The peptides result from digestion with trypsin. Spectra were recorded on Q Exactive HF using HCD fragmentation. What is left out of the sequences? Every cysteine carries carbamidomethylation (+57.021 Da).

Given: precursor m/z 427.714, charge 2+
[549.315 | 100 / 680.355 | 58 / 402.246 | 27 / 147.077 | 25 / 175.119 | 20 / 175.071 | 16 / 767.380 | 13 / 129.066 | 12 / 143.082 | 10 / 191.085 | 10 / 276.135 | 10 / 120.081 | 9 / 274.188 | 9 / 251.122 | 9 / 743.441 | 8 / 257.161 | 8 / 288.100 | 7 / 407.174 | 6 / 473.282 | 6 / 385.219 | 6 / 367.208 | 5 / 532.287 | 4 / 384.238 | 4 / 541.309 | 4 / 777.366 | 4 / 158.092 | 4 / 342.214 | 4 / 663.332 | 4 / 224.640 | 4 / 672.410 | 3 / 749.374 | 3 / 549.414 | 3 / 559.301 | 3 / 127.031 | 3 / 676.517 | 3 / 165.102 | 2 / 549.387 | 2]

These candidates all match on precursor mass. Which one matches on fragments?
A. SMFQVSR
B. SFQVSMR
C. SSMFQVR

The peptide is SSMFQVR (C).

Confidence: near certain
Ion assignments:
ion	m/z
imm. F	120.08
a2	147.08
y1-NH3	158.09
b2	175.07
y1	175.12
y2-NH3	257.16
y2	274.19
internal-FQ	276.14
b3-H2O	288.10
y3-H2O	384.24
y3-NH3	385.22
y3	402.25
internal-MFQ	407.17
y4-NH3	532.29
y4	549.32
y5-NH3	663.33
y5	680.36
y6-H2O	749.37
y6	767.38